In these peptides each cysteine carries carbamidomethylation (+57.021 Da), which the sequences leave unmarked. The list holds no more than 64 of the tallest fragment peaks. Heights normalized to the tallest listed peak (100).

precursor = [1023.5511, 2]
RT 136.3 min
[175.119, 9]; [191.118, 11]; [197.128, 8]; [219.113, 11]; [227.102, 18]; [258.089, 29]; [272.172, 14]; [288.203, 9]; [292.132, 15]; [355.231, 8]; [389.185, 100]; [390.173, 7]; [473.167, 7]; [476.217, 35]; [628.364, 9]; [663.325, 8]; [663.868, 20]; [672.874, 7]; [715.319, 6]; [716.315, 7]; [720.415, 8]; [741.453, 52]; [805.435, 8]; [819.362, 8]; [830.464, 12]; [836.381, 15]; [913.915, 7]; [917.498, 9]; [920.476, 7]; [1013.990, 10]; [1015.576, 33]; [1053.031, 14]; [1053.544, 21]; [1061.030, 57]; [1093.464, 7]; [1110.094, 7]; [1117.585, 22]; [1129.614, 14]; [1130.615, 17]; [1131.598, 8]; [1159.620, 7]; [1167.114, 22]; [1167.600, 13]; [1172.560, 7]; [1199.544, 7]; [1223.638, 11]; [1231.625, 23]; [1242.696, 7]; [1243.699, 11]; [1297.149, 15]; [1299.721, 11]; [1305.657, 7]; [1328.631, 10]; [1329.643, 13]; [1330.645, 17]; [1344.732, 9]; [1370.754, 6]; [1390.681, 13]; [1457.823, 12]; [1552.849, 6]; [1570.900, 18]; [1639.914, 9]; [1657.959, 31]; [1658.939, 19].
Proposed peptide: KGELSIIPYEITLLSPCL
Certainty: 90%
Modifications: only the fixed ones
Elemental formula: C94H156N20O28S
Explained intensity: 37%
Protein match: Lysine--tRNA ligase (KARS1, P37879)
Species: Cricetulus griseus
Peptide ends: one end was not made by the enzyme
Peak identities:
292.132 y2
389.185 y3
476.217 y4
628.364 b6
663.868 b12-H2O++
672.874 b12++
720.415 b13-H2O++
741.453 b7
1130.615 b10
1243.699 b11
1305.657 y11
1344.732 b12
1457.823 b13
1570.900 b14
1639.914 b15-H2O
1657.959 b15

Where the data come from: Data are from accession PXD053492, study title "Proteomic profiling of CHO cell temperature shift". The sample was taken from Cricetulus griseus. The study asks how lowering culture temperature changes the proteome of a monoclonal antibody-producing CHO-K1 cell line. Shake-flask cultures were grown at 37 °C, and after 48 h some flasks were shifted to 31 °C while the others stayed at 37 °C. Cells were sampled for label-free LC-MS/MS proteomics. The digesting enzyme was trypsin. MS2 spectra: HCD, acquired on Orbitrap Eclipse.